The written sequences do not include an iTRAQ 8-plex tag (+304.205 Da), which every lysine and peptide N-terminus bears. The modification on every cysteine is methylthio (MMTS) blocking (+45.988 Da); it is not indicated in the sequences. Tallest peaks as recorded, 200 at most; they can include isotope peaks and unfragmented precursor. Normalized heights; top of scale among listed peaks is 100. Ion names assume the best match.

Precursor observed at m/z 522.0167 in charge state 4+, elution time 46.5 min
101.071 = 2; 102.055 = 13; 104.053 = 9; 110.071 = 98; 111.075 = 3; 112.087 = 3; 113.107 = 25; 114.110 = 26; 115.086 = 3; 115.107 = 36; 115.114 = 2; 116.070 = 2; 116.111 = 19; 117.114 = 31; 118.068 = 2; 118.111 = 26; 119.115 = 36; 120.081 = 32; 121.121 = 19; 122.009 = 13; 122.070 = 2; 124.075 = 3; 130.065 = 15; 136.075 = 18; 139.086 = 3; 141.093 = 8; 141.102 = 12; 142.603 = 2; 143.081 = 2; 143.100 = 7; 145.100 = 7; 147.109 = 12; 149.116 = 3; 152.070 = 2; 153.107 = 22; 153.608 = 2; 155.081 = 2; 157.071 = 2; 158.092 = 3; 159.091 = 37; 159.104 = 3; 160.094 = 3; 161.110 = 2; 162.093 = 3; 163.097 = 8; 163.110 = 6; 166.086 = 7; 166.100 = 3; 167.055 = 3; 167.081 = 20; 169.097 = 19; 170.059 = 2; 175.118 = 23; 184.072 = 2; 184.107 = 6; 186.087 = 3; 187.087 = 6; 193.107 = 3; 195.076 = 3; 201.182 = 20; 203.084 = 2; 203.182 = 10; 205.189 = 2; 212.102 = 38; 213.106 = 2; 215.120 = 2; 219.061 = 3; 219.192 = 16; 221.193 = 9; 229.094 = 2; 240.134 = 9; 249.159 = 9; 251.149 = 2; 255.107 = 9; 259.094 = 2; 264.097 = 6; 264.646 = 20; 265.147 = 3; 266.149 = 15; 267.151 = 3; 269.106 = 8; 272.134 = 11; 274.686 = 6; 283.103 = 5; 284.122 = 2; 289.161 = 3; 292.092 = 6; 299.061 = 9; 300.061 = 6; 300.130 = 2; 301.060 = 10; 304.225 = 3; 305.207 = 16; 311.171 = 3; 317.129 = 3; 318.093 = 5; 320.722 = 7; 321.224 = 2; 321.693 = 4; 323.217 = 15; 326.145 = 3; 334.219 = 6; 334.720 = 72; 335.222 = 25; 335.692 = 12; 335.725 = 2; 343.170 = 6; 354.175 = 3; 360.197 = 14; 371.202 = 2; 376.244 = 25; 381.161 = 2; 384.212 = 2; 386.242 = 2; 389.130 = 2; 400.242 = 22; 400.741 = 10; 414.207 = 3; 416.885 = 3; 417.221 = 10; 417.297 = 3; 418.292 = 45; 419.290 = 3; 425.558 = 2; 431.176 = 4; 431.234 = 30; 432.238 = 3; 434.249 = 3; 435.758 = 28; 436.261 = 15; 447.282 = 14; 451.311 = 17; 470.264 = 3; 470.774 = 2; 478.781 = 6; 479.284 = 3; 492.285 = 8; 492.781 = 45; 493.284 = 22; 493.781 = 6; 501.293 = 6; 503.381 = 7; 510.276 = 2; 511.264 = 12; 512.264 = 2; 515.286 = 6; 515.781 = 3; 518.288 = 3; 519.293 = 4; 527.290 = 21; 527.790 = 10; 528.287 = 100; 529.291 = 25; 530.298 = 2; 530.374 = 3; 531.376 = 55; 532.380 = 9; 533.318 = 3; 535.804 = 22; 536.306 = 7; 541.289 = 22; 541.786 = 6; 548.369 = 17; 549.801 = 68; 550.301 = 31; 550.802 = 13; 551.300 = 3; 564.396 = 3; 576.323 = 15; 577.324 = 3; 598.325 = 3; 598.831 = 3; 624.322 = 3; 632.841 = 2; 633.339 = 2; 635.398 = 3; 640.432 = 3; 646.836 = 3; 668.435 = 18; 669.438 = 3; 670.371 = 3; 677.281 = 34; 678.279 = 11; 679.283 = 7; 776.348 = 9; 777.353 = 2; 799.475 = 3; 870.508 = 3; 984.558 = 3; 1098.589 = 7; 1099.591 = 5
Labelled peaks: 175.118 y1, 289.161 y2, 360.197 y3, 431.234 y4, 528.287 y5, 264.646 y5++, 677.281 y6, 776.348 y7, 418.292 b1, 531.376 b2, 668.435 b3, 334.720 b3++, 799.475 b4, 400.242 b4++, 870.508 b5, 435.758 b5++, 984.558 b6, 492.781 b6++, 1098.589 b7, 549.801 b7++, 598.325 b8++, 158.092 y1-NH3, 272.134 y2-NH3, 343.170 y3-NH3, 414.207 y4-NH3, 511.264 y5-NH3, 541.289 b7-NH3++, 646.836 b9-NH3++, 503.381 a2, 640.432 a3, 115.086 internal AA-CO, 141.102 internal PA-CO, 143.081 internal AA, 169.097 internal PA, 184.107 internal NP-CO, 186.087 internal AN, 203.084 internal MA, 212.102 internal NP, 240.134 internal PAA, 251.149 internal LH, 269.106 internal HM, 300.130 internal ANN, 311.171 internal PNV, 318.093 internal CPA, 326.145 internal NNP, 354.175 internal PAAN, 389.130 internal CPAA, 104.053 immonium M, 110.071 immonium H, 112.087 immonium R-NH3, 113.107 reporter, 114.110 reporter, 115.107 reporter, 115.114 reporter, 116.111 reporter, 117.114 reporter, 118.111 reporter, 119.115 reporter, 121.121 reporter, 111.075 immonium H iso1, 213.106 internal NP iso1, 265.147 y5++ iso1, 335.222 b3++ iso1, 335.725 b3++ iso2, 400.741 b4++ iso1, 432.238 y4 iso1, 436.261 b5++ iso1, 493.284 b6++ iso1, 493.781 b6++ iso2, 512.264 y5-NH3 iso1, 529.291 y5 iso1, 530.298 y5 iso2, 532.380 b2 iso1, 541.786 b7-NH3++ iso1, 550.301 b7++ iso1, 550.802 b7++ iso2, 551.300 b7++ iso3, 598.831 b8++ iso1, 669.438 b3 iso1, 678.279 y6 iso1, 679.283 y6 iso2, 777.353 y7 iso1, 1099.591 b7 iso1
Potential peptides:
1. LLHMANNPNVCPAANR [99%]
Monoisotopic mass: 2084.0385 Da | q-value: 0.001 | Precursor neutral mass: 2084.038 Da | Order not shown by the fragments: none

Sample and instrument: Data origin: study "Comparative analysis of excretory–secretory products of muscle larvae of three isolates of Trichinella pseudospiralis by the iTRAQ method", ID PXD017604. The sample originates from Trichinella pseudospiralis. Sample conditions: material: excretory-secretory products of muscle larvae; time: muscle larva stage; isolates mixed: USA, Australia, Russia (2 channels each). The digesting enzyme was trypsin. Source instrument: Q Exactive.